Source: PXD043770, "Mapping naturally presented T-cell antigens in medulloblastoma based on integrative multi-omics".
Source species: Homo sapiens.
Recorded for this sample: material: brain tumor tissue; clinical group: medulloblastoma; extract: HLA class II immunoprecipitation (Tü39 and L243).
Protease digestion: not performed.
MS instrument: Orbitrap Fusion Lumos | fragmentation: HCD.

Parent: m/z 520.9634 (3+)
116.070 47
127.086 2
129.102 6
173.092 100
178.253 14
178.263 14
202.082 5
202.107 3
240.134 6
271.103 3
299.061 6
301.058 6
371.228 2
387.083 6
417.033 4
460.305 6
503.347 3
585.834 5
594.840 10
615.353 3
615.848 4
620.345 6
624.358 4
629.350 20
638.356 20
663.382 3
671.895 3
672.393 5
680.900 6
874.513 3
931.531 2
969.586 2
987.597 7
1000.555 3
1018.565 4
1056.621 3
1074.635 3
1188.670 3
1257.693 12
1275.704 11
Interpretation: EKILRYALSNSIGP - near certain, 99%
Modified residues: none; Molecular formula: C70H117N19O21; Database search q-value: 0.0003; Protein match: Nidogen-1 (NID1, P14543); Location: 646-659; Taxon: Homo sapiens; Neutral mass: 1559.868 Da
Peak identities:
173.09,y2
116.07,y1
629.35,b11-18^2
638.36,b11^2
1257.69,b11-18
1275.70,b11
594.84,b10^2
987.60,b8
240.13,b2-18
585.83,b10-18^2
202.08,internal SN
874.51,b7
1056.62,b9-18
1188.67,b10
1074.64,b9
371.23,b3
969.59,b8-18